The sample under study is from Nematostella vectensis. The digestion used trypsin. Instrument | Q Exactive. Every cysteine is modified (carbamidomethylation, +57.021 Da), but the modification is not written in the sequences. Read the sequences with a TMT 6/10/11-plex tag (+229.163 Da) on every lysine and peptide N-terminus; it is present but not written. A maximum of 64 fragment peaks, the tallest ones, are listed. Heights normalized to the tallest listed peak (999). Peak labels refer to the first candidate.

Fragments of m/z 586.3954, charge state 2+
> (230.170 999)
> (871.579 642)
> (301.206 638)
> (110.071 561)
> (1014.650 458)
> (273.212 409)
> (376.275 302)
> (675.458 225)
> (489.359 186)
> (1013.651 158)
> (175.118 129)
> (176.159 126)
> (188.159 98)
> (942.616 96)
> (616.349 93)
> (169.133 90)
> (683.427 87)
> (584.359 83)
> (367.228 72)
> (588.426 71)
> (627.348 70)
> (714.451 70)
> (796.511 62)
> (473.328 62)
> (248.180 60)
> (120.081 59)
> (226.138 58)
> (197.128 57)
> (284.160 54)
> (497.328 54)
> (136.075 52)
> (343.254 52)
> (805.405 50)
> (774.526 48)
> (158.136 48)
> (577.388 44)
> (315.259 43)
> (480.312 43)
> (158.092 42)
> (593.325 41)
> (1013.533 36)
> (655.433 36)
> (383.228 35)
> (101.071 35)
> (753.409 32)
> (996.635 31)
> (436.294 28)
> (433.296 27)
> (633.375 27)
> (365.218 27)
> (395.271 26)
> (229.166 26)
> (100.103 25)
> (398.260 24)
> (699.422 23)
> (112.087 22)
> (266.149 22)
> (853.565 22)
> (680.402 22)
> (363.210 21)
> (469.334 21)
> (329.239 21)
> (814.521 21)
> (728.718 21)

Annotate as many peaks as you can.
tag ion (230.170); y(6) (871.579); b(1) (301.206); a(1) (273.212); y(1) (376.275); y(4) (675.458); y(2) (489.359); int(PV-CO) (169.133); b(5) (683.427); b(4) (584.359); y(3) (588.426); b(6) (796.511); int(PV) (197.128); int(PVS) (284.160); b(3) (497.328); y(5) (774.526); p-H2O^2 (577.388); a(5) (655.433); int(PVSV) (383.228); y(6)^2 (436.294); b(2) (398.260); int(PVS-H2O) (266.149); y(6)-H2O (853.565); a(3) (469.334)

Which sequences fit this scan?
1) APVSVLK (prob. 99%)

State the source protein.
Uncharacterized protein (NEMVEDRAFT_v1g242477, A7S2Y5), residues 848 to 854.

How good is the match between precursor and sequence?
The m/z calculates to 586.3944, so the error is +1.8 ppm.

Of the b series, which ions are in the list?
b1, b2, b3, b4, b5 and b6.

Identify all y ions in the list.
y1, y2, y3, y4, y5 and y6.